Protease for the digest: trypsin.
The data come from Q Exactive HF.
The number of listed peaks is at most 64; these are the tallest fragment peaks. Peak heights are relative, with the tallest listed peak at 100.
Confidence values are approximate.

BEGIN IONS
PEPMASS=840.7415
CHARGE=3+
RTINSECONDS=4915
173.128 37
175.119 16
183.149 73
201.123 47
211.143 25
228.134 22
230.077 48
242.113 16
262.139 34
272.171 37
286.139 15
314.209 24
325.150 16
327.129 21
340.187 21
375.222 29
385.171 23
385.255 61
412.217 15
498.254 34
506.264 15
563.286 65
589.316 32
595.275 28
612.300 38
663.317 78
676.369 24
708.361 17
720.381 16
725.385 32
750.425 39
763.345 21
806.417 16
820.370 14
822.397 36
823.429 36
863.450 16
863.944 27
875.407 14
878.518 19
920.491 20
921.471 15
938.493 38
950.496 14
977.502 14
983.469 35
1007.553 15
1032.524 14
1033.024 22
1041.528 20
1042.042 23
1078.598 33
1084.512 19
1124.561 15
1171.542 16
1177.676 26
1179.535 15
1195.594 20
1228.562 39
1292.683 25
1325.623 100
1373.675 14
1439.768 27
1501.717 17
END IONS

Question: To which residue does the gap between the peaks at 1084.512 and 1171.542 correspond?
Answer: Gap 87.030: serine (S), residue mass 87.032.

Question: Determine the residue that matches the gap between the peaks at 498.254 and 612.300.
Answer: Observed difference: 114.046. Matching residue: asparagine (N). Residue mass: 114.043.

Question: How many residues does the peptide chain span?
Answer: The peptide is 24 residues long.

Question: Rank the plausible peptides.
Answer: PGTELNLNVEGAPGSTC[Carbamidomethyl]FIGMLDK [99%]

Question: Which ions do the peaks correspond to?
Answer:
  228.134 a3
  242.113 int. PGS
  262.139 y2
  286.139 int. VEG
  375.222 y3
  385.171 b4
  412.217 y7++
  498.254 b5
  506.264 y4
  563.286 y5
  595.275 b6-NH3
  612.300 b6
  663.317 y12++
  676.369 y6
  708.361 b7-NH3
  725.385 b7
  806.417 y7-NH3
  822.397 b8-NH3
  823.429 y7
  920.491 b9-H2O
  921.471 b9-NH3
  938.493 b9
  983.469 y8
  1084.512 y9
  1124.561 b11
  1171.542 y10
  1195.594 b12
  1228.562 y11
  1325.623 y12

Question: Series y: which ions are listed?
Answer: y2, y3, y4, y5, y6, y7, y8, y9, y10, y11 and y12.